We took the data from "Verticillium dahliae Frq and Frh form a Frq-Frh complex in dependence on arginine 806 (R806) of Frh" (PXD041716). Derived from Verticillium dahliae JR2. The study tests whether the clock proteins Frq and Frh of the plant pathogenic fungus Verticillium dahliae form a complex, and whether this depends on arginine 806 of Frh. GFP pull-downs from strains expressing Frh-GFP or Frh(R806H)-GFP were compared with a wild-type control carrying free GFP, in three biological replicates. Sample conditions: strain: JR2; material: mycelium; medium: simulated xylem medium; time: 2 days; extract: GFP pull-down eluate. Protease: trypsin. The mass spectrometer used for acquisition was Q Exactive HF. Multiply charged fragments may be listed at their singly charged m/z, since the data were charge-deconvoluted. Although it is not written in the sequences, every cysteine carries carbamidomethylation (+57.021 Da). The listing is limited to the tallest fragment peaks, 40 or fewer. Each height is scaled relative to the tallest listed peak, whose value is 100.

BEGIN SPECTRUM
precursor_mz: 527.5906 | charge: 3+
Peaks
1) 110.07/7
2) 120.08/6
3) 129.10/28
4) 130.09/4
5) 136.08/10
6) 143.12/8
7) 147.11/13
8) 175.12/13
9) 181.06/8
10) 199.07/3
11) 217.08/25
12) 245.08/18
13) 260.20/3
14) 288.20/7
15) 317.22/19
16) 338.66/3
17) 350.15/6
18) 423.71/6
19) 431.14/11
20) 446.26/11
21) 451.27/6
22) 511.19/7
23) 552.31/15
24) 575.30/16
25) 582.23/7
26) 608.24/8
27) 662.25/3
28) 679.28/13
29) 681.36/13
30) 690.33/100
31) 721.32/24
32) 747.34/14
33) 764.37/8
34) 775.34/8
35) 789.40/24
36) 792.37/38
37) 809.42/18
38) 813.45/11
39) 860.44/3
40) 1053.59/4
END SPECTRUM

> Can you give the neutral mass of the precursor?
1579.750 Da, where the mass equals 3 times (m/z − 1.00728).

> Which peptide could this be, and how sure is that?
LPHDSGNAVDEEGLK (confidence 99%)

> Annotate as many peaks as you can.
y6 = 690.33, b8 = 792.37, y1-H2O = 129.10, DE-CO internal = 217.08, b7 = 721.32, y7 = 789.40, y3 = 317.22, DE internal = 245.08, y5 = 575.30, y1 = 147.11, DEEG internal = 431.14, y4 = 446.26, b8-NH3 = 775.34, a8 = 764.37, PHDSGN internal = 608.24, imm(H) = 110.07, PHD internal = 350.15, y1-NH3 = 130.09, y8 = 860.44, y2 = 260.20

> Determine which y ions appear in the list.
y1, y2, y3, y4, y5, y6, y7 and y8.

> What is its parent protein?
Acireductone dioxygenase (ADI1, A0A366Q775), residues 15 to 29.